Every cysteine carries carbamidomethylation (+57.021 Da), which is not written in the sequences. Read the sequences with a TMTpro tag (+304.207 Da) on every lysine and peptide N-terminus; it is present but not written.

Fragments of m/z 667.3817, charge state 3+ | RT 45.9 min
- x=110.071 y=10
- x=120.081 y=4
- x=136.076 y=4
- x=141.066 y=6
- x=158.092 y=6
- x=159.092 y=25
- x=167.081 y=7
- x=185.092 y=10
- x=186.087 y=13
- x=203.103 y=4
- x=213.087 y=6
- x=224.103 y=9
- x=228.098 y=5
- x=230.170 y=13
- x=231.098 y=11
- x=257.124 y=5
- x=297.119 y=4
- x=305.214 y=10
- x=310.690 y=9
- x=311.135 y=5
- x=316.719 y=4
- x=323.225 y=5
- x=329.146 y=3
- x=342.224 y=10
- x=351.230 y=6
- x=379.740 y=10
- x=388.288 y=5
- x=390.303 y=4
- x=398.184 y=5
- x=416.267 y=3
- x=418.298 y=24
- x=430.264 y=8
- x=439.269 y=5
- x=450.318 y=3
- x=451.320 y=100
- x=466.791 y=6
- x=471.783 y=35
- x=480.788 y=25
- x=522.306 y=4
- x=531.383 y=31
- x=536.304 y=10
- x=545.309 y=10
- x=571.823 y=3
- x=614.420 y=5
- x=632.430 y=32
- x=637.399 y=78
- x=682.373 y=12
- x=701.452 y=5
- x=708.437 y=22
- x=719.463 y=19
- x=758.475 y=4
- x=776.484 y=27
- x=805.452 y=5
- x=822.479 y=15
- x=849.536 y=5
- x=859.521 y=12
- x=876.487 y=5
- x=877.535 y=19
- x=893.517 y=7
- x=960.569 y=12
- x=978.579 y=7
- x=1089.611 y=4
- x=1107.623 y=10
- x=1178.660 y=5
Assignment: LLTSGTTEANAWK 99%
Elemental formula: C77[13C]14H148N18[15N]4O27
Theoretical neutral mass: 1999.1235 Da
Explained intensity: 70%
Bond coverage: 12 of 12
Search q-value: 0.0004
Protein: Streptavidin (P22629)
Species: Streptomyces avidinii
Neutral mass: 1999.123 Da
Specificity: one end was not made by the enzyme
Residues the ladder does not order: none
Fragment assignments: 158.09 [int AN-CO], 159.09 [immonium W], 185.09 [int TT-H2O], 186.09 [int AN], 203.10 [int TT], 213.09 [int TE-H2O], 231.10 [int TE], 257.12 [int ANA], 305.21 [tag ion], 310.69 [y2-NH3^2+], 390.30 [a1], 418.30 [b1], 451.32 [y1], 531.38 [b2], 614.42 [b3-H2O], 632.43 [b3], 637.40 [y2], 701.45 [b4-H2O], 708.44 [y3], 719.46 [b4], 758.48 [b5-H2O], 776.48 [b5], 805.45 [y4-NH3], 822.48 [y4], 849.54 [a6], 859.52 [b6-H2O], 876.49 [y5-NH3], 877.54 [b6], 893.52 [y5], 960.57 [b7-H2O], 978.58 [b7], 1089.61 [b8-H2O], 1107.62 [b8], 1178.66 [b9]

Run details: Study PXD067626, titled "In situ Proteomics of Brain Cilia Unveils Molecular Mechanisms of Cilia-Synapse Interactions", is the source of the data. This sample is of Mus musculus origin. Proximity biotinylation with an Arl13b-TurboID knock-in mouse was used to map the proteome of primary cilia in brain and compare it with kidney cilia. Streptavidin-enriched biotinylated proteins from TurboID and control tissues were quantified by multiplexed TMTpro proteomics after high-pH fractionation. Experimental condition: extract: streptavidin-enriched biotinylated proteins; fraction: fraction 6. Digest: trypsin. The data were collected using HCD fragmentation.